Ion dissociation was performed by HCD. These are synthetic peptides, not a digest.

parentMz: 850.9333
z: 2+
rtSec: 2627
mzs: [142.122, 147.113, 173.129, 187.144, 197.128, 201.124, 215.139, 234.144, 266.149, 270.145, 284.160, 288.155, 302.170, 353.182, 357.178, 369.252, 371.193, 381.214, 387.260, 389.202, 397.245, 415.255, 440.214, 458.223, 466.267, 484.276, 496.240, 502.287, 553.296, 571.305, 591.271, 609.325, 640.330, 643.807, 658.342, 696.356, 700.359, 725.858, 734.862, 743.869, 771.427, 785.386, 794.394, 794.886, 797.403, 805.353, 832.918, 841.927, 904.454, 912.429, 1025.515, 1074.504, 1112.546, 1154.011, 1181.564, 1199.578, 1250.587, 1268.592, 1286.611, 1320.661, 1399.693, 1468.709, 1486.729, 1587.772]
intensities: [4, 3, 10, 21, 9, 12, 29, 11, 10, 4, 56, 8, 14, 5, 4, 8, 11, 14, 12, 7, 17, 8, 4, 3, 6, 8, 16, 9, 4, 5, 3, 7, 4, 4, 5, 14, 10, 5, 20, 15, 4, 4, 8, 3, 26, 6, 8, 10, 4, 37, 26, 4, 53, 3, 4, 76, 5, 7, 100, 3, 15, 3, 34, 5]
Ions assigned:
147.113	y1
234.144	y2
381.214	y3
496.240	y4
609.325	y5
696.356	y6
797.403	y7
912.429	y8
1025.515	y9
1112.546	y10
1199.578	y11
1286.611	y12
643.807	y12^2+
1399.693	y13
1486.729	y14
743.869	y14^2+
1587.772	y15
794.394	y15^2+
215.139	b2
302.170	b3
415.255	b4
502.287	b5
904.454	b9
1320.661	b13
1181.564	y11-H2O
1268.592	y12-H2O
1468.709	y14-H2O
734.862	y14-H2O^2+
785.386	y15-H2O^2+
197.128	b2-H2O
284.160	b3-H2O
397.245	b4-H2O
484.276	b5-H2O
571.305	b6-H2O
658.342	b7-H2O
771.427	b8-H2O
187.144	a2
387.260	a4
841.927	p-H2O^2+
173.129	internal SL-CO
201.124	internal SL
270.145	internal SLS-H2O
288.155	internal SLS
389.202	internal TSLS
Candidate sequences: {"ITSLSSSLDTSLDFSK": "99%"}
Error: +0.3 ppm | Intensity explained: 87% | Bond coverage: 15 of 15 | Stretches of unproven order: none